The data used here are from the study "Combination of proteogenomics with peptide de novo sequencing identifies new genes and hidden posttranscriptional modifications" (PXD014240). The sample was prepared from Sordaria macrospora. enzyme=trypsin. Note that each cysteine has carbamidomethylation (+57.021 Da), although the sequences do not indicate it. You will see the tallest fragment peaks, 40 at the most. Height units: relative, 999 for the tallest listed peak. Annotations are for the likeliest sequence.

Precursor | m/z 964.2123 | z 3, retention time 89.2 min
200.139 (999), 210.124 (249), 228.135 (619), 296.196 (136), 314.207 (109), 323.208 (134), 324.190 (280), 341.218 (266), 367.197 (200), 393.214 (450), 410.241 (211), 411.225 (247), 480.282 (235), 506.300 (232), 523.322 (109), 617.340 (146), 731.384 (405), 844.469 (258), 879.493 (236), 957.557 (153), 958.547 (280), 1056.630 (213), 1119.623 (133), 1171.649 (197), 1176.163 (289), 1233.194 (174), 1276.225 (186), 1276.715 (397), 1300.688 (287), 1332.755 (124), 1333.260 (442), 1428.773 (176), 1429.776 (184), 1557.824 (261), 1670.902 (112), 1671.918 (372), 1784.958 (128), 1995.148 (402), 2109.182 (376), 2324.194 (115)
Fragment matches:
367.197  y3
480.282  y4
617.340  y5
731.384  y6
844.469  y7
957.557  y8
1056.630  y9
1171.649  y10
1300.688  y11
1428.773  y12
1557.824  y13
1670.902  y14
228.135  b2
341.218  b3
210.124  b2-H2O
323.208  b3-H2O
324.190  b3-NH3
410.241  b4-H2O
411.225  b4-NH3
523.322  b5-H2O
879.493  b8-H2O
200.139  a2
958.547  precursor-NH3^3
296.196  internal-LSI-H2O
314.207  internal-LSI
1429.776  y12 isotope
Call: QVLSILENPLLLEKEDVLINHLGYK
Confidence in the match: firm, 99%
Calculated monoisotopic mass: 2889.6215 Da
Intensity explained: 64%
Protein's organism: Sordaria macrospora
Residues the ladder does not order: Q1-V2, S4-L11, G23-K25